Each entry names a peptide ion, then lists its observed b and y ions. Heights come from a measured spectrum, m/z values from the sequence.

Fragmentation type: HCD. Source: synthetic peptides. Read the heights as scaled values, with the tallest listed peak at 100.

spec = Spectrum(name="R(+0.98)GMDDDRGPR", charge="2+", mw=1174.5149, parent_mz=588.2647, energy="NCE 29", peaks=[(175.119, 1, "y1"), (272.172, 1, "y2"), (300.664, 11, "y5++"), (329.193, 6, "y3"), (358.178, 19, "y6++"), (415.691, 2, "y7++"), (481.211, 5, "y8++"), (485.294, 17, "y4"), (501.209, 2, "b9++"), (509.722, 100, "y9++"), (576.208, 1, "b5"), (600.321, 8, "y5"), (691.235, 2, "b6"), (715.348, 5, "y6"), (1001.411, 2, "b9")])

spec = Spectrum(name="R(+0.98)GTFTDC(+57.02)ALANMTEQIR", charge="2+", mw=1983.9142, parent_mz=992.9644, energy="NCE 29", peaks=[(175.119, 17, "y1"), (215.114, 2, "b2"), (288.203, 7, "y2"), (316.162, 6, "b3"), (416.262, 16, "y3"), (545.304, 17, "y4"), (646.352, 26, "y5"), (679.305, 3, "b6"), (777.392, 24, "y6"), (835.387, 2, "y14++"), (891.435, 61, "y7"), (905.909, 2, "b16++"), (914.422, 2, "y16++"), (962.472, 100, "y8"), (1075.556, 59, "y9"), (1146.594, 34, "y10"), (1306.624, 36, "y11"), (1421.651, 38, "y12"), (1522.699, 27, "y13"), (1669.767, 5, "y14")])

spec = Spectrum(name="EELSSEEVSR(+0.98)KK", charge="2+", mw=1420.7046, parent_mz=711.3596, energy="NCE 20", peaks=[(147.113, 19, "y1"), (259.092, 37, "b2"), (275.208, 44, "y2"), (372.177, 23, "b3"), (459.209, 12, "b4"), (519.325, 25, "y4"), (525.775, 19, "y9++"), (582.317, 100, "y10++"), (618.393, 19, "y5"), (646.838, 16, "y11++"), (675.283, 4, "b6"), (747.436, 24, "y6"), (804.326, 12, "b7"), (876.479, 17, "y7"), (903.394, 13, "b8"), (963.511, 21, "y8"), (1050.543, 36, "y9"), (1163.627, 12, "y10")])

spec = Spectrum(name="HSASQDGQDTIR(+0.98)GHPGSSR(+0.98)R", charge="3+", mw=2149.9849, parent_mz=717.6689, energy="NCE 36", peaks=[(175.119, 23, "y1"), (225.098, 44, "b2"), (296.135, 5, "b3"), (330.675, 7, "y6++"), (383.167, 4, "b4"), (427.715, 7, "y8++"), (463.684, 2, "b9++"), (506.268, 2, "y4"), (511.226, 7, "b5"), (514.207, 6, "b10++"), (563.290, 11, "y5"), (626.253, 13, "b6"), (660.342, 100, "y6"), (746.332, 2, "b14++"), (797.401, 13, "y7"), (854.423, 41, "y8"), (926.360, 10, "b9"), (1011.508, 3, "y9"), (1027.408, 11, "b10"), (1140.492, 5, "b11")])

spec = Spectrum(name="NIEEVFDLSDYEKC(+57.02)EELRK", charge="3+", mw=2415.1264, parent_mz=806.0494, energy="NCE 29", peaks=[(228.134, 33, "b2"), (303.214, 2, "y2"), (357.177, 11, "b3"), (416.298, 5, "y3"), (486.219, 11, "b4"), (545.341, 2, "y4"), (585.288, 3, "b5"), (627.811, 3, "y9++"), (674.383, 2, "y5"), (685.324, 3, "y10++"), (728.840, 9, "y11++"), (785.383, 18, "y12++"), (834.414, 8, "y6"), (842.896, 16, "y13++"), (916.430, 64, "y14++"), (962.509, 5, "y7"), (965.964, 33, "y15++"), (1030.486, 39, "y16++"), (1091.551, 4, "y8"), (1095.007, 100, "y17++"), (1254.615, 6, "y9"), (1369.642, 3, "y10"), (1456.674, 4, "y11"), (1569.758, 2, "y12")])

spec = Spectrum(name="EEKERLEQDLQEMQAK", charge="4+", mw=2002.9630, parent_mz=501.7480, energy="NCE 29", peaks=[(147.113, 5, "y1"), (218.150, 10, "y2"), (259.092, 2, "b2"), (346.208, 9, "y3"), (367.679, 3, "y6++"), (386.519, 1, "b9+++"), (457.733, 4, "b7++"), (477.249, 25, "y4"), (521.762, 4, "b8++"), (579.275, 100, "b9++"), (606.292, 52, "y5"), (635.817, 20, "b10++"), (699.847, 5, "b11++"), (734.350, 20, "y6"), (764.368, 1, "b12++"), (1157.543, 3, "b9")])

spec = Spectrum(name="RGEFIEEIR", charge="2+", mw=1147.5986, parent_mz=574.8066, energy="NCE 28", peaks=[(175.119, 26, "y1"), (288.203, 100, "y2"), (343.172, 7, "b3"), (417.246, 8, "y3"), (546.288, 2, "y4"), (603.325, 3, "b5"), (732.367, 18, "b6"), (806.441, 7, "y6"), (861.410, 94, "b7"), (935.483, 2, "y7"), (974.494, 15, "b8"), (992.505, 15, "y8")])

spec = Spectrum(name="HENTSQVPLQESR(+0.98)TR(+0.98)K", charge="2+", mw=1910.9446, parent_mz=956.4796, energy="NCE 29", peaks=[(147.113, 2, "y1"), (267.109, 35, "b2"), (304.198, 4, "y2"), (381.152, 9, "b3"), (405.246, 13, "y3"), (482.199, 4, "b4"), (569.231, 3, "b5"), (649.363, 3, "y5"), (697.290, 21, "b6"), (796.358, 100, "b7"), (1006.495, 4, "b9"), (1116.601, 33, "y9"), (1134.554, 4, "b10"), (1215.669, 3, "y10"), (1263.596, 8, "b11"), (1430.760, 3, "y12"), (1645.850, 3, "y14")])

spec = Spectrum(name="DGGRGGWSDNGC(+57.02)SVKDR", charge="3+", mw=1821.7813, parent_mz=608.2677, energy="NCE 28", peaks=[(175.119, 30, "y1"), (290.146, 21, "y2"), (302.674, 14, "y5++"), (343.654, 4, "b7++"), (382.690, 25, "y6++"), (411.200, 51, "y7++"), (418.241, 30, "y3"), (444.683, 7, "b9++"), (468.222, 100, "y8++"), (500.221, 5, "b6"), (501.705, 7, "b10++"), (517.309, 21, "y4"), (525.735, 19, "y9++"), (530.216, 30, "b11++"), (569.251, 18, "y10++"), (604.341, 70, "y5"), (610.231, 4, "b12++"), (662.291, 5, "y11++"), (686.300, 28, "b7"), (719.312, 7, "y13++"), (764.372, 35, "y6"), (773.333, 28, "b8"), (821.393, 35, "y7"), (824.842, 40, "b16++"), (888.359, 75, "b9"), (935.436, 14, "y8"), (1002.402, 16, "b10"), (1050.463, 5, "y9"), (1059.424, 12, "b11")])

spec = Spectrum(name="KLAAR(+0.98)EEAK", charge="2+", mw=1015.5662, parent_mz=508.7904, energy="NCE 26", peaks=[(147.113, 26, "y1"), (218.150, 55, "y2"), (242.186, 40, "b2"), (313.223, 8, "b3"), (476.235, 21, "y4"), (704.357, 8, "y6"), (775.394, 100, "y7"), (799.431, 32, "b7"), (870.468, 9, "b8"), (888.479, 60, "y8")])